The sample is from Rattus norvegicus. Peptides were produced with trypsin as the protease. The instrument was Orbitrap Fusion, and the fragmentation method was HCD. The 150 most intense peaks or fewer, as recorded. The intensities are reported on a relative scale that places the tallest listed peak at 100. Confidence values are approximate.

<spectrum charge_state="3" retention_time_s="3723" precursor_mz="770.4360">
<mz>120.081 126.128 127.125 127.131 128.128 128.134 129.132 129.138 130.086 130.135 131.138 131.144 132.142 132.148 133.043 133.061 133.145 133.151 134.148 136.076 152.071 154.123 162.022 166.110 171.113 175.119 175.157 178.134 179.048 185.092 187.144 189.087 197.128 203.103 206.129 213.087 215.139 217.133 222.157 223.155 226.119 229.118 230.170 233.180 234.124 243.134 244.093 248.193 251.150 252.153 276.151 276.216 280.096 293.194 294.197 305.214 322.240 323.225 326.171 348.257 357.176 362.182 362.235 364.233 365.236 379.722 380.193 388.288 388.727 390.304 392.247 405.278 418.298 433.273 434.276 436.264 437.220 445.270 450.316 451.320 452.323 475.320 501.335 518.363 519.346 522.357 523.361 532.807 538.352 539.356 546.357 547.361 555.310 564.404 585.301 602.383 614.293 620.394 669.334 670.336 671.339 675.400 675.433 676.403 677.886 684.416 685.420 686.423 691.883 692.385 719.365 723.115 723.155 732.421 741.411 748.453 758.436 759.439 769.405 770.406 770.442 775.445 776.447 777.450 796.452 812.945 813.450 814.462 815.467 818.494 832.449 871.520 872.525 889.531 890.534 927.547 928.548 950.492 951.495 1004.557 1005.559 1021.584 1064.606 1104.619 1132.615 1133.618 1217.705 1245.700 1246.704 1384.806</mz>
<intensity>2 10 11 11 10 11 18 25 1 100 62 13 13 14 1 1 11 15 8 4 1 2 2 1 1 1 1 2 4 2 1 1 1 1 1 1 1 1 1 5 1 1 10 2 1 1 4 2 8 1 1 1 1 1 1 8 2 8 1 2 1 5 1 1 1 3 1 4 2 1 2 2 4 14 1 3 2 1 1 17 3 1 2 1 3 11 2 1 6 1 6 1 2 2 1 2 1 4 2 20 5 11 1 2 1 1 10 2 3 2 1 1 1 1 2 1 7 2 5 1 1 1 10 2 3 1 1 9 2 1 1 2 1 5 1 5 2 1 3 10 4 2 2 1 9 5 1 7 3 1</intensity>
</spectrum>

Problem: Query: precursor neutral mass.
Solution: 2308.286 Da. Working: subtract the proton mass 1.00728 from the m/z, then multiply by 3.

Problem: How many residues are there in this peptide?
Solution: Length: 14 residues.

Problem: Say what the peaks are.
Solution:
126.128	reporter
127.125	reporter
127.131	reporter
128.128	reporter
128.134	reporter
129.132	reporter
129.138	reporter
130.135	reporter
131.138	reporter
131.144	reporter
132.142	reporter
132.148	reporter
133.145	reporter
133.151	reporter
134.148	reporter
136.076	immonium Y
187.144	int(TI-CO)
197.128	int(TI-H2O)
215.139	int(TI)
223.155	int(LH-CO)
229.118	int(ID)
243.134	int(LE)
244.093	int(DQ)
251.150	int(LH)
252.153	int(LH) 13C
305.214	cleaved tag
357.176	int(IDQ)
362.182	int(HLE-H2O)
364.233	int(LHL)
380.193	int(HLE)
405.278	a1
433.273	b1
434.276	b1 13C
451.320	y1
452.323	y1 13C
518.363	a2
522.357	y2
523.361	y2 13C
532.807	y6++
546.357	b2
547.361	b2 13C
675.400	b3
676.403	b3 13C
685.420	y3
686.423	y3 13C
691.883	b9++
692.385	b9++ 13C
748.453	a4
758.436	b4-H2O
759.439	b4-H2O 13C
770.442	p+++
776.447	b4
777.450	b4 13C
796.452	y4-H2O
812.945	b11++
813.450	b11++ 13C
814.462	y4
815.467	y4 13C
871.520	b5-H2O
872.525	b5-H2O 13C
889.531	b5
890.534	b5 13C
927.547	y5
928.548	y5 13C
1004.557	b6
1005.559	b6 13C
1064.606	y6
1104.619	a7
1132.615	b7
1133.618	b7 13C
1217.705	a8
1245.700	b8
1246.704	b8 13C

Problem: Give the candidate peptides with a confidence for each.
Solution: [TMTpro]-QLETIDQLHLEYAK[TMTpro]
Posterior probability: 99%

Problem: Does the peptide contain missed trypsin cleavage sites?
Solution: There are none.